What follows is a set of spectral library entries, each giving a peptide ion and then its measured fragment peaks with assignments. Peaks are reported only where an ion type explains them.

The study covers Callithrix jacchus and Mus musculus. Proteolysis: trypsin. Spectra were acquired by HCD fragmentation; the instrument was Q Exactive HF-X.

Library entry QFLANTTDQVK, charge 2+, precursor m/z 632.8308
101.0709 ... 279 = a1
120.0809 ... 378 = immonium F
129.1023 ... 999 = y1-H2O
130.0859 ... 370 = y1-NH3
147.1125 ... 640 = y1
248.1389 ... 339 = a2
258.1235 ... 150 = b2-H2O
276.1336 ... 202 = b2
372.1915 ... 213 = b3-NH3
389.2228 ... 108 = b3
691.3528 ... 201 = y6
788.3804 ... 117 = y7-NH3
805.4039 ... 238 = y7
873.4115 ... 107 = b8-H2O
876.4318 ... 266 = y8
989.5172 ... 215 = y9
Match probability: 99%

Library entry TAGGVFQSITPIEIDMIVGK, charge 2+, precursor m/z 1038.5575
145.0973 ... 112 = a2
147.1127 ... 96 = y1
173.0919 ... 139 = b2
183.1495 ... 111 = int PI-CO
186.1234 ... 164 = y2-H2O
204.1341 ... 321 = y2
211.1444 ... 89 = int PI
212.1034 ... 115 = b3-H2O
214.1185 ... 182 = int GGV
269.1248 ... 158 = b4-H2O
276.1340 ... 319 = int FQ
285.1559 ... 127 = int AGGV
287.1350 ... 478 = b4
303.2023 ... 372 = y3
312.1919 ... 133 = int ITP
358.2078 ... 461 = a5
360.1599 ... 88 = int IDM
368.1923 ... 413 = b5-H2O
386.2021 ... 449 = b5
416.2881 ... 190 = y4
432.2248 ... 88 = int GVFQ
453.2714 ... 144 = int PIEI
505.2778 ... 117 = a6
515.2593 ... 279 = b6-H2O
533.2725 ... 122 = b6
547.3275 ... 271 = y5
568.2998 ... 399 = int PIEID
643.3176 ... 140 = b7-H2O
661.3306 ... 102 = b7
662.3525 ... 300 = y6
699.3381 ... 268 = int PIEIDM
730.3476 ... 130 = b8-H2O
775.4380 ... 165 = y7
843.4303 ... 89 = b9-H2O
904.4796 ... 188 = y8
1114.6155 ... 999 = y10
1215.6649 ... 793 = y11
1328.7466 ... 255 = y12
1415.7788 ... 435 = y13
1690.9072 ... 213 = y15
Match probability: 99%